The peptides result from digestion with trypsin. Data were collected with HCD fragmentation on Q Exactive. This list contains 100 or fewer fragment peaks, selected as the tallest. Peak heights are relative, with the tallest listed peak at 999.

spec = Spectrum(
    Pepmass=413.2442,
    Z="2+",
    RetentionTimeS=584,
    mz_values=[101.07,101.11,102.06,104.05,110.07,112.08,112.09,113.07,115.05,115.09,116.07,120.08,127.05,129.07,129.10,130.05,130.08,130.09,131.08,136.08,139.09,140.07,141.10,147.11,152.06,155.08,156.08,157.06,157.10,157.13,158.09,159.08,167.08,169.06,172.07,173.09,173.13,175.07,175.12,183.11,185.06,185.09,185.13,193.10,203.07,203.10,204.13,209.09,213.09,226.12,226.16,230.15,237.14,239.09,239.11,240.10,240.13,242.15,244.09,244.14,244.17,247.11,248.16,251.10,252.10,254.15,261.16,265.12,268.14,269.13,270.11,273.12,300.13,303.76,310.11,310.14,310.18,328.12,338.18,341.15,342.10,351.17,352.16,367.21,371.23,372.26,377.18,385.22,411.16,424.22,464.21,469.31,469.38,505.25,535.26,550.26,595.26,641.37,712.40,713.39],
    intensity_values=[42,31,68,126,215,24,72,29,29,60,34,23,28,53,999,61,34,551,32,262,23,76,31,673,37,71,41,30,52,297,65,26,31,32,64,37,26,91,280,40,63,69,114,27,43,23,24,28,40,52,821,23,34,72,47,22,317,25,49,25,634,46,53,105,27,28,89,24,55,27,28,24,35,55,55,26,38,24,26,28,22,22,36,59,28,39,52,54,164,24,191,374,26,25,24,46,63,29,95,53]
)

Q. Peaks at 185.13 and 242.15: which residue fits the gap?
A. The spacing comes out at 57.02. That corresponds to glycine (G), residue mass 57.02.

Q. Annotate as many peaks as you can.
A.
- y1, 147.11
- y2, 244.17
- y3, 372.26
- y4, 469.31
- y6, 641.37
- y7, 712.40
- b2, 185.13
- b3, 242.15
- y1-H2O, 129.10
- y1-NH3, 130.09
- y2-H2O, 226.16
- a2, 157.13
- int. AGD, 244.09
- int. GDP, 270.11
- int. AGDP, 341.15
- K immonium, 101.11

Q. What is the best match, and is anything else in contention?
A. IAGDPKPK
ID confidence: 0.99